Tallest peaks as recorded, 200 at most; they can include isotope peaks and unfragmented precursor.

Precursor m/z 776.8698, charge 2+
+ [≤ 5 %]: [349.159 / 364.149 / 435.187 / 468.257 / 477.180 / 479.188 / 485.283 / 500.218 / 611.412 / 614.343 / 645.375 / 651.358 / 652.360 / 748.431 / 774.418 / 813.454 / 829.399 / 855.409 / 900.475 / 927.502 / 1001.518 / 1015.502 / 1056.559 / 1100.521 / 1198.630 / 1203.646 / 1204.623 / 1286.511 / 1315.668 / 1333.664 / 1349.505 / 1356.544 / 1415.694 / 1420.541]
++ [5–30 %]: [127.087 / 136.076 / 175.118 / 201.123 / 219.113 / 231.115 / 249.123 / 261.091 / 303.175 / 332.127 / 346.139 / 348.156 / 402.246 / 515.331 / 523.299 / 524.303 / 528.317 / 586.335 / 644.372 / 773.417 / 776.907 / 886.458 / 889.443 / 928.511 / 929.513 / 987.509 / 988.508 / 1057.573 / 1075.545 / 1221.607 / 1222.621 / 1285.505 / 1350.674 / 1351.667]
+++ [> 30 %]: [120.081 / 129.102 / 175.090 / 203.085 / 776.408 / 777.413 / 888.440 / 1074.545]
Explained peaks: 120.081 F immonium, 175.090 a2, 175.118 y1, 203.085 b2, 261.091 int(ME), 303.175 y2, 332.127 b3, 346.139 int(EFS-18), 364.149 int(EFS), 402.246 y3, 479.188 b4, 515.331 y4, 644.372 y5, 645.375 y5+i, 773.417 y6, 774.418 y6+i, 888.440 y7, 889.443 y7+i, 987.509 y8, 988.508 y8+i, 1074.545 y9, 1075.545 y9+i, 1221.607 y10, 1222.621 y10+i
Proposed peptides:
  AMEFSVDEELVQR (prob. 99%)
Backbone bonds with an ion: 11 of 12; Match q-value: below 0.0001; From protein: E3 ubiquitin-protein ligase SHPRH (Shprh, Q7TPQ3); Organism: Mus musculus
Likely co-fragmented peptide: FAEFQYLQPGPPR, charge 2, m/z 775.39; its peaks: 219.113 b2, 348.156 b3, 523.299 y5, 651.358 y6, 927.502 y8

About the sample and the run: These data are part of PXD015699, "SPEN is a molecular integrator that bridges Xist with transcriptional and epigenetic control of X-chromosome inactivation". The specimen is from Mus musculus. Digestion enzyme: trypsin. Instrument used: Q Exactive HF-X. Fragmentation used: HCD.